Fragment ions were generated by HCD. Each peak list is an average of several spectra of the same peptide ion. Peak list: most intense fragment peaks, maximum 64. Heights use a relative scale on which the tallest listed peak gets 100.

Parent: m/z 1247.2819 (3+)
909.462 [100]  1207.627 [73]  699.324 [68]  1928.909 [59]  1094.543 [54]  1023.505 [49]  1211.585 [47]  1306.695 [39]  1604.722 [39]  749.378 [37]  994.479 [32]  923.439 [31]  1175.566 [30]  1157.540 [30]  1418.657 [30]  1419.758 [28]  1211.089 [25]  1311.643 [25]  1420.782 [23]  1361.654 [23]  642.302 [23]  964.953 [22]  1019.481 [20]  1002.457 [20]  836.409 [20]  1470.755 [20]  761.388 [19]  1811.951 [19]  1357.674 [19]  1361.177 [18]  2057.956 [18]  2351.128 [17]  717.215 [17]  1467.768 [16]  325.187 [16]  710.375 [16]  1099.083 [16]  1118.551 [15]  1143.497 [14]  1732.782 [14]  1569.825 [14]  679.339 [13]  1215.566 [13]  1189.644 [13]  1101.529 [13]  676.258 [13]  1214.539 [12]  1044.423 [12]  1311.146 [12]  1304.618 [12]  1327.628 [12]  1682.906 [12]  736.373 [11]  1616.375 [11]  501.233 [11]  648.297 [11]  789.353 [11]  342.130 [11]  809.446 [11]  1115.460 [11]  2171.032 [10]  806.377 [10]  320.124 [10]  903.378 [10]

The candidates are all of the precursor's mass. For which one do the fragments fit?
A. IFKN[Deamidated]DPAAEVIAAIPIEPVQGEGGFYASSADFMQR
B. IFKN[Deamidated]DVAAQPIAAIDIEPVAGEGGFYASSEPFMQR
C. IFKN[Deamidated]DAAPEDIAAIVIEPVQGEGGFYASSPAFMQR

C = IFKN[Deamidated]DAAPEDIAAIVIEPVQGEGGFYASSPAFMQR.

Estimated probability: 0.99
Peak assignments: PVQ internal 325.19 | PED internal 342.13 | b13++ 679.34 | y6+ 749.38 | b7+ 761.39 | y7+ 836.41 | y8+ 923.44 | y18++ 964.95 | y9+ 994.48 | y10+ 1157.54 | y11+ 1304.62 | y25-NH3++ 1311.15 | y25-NH3++ isotope 1311.64 | b13+ 1357.67 | y12+ 1361.65 | y13+ 1418.66 | b14+ 1470.76 | b15+ 1569.83 | y15+ 1604.72 | b16+ 1682.91 | y16+ 1732.78 | b17+ 1811.95 | y18+ 1928.91 | y19+ 2057.96 | y20+ 2171.03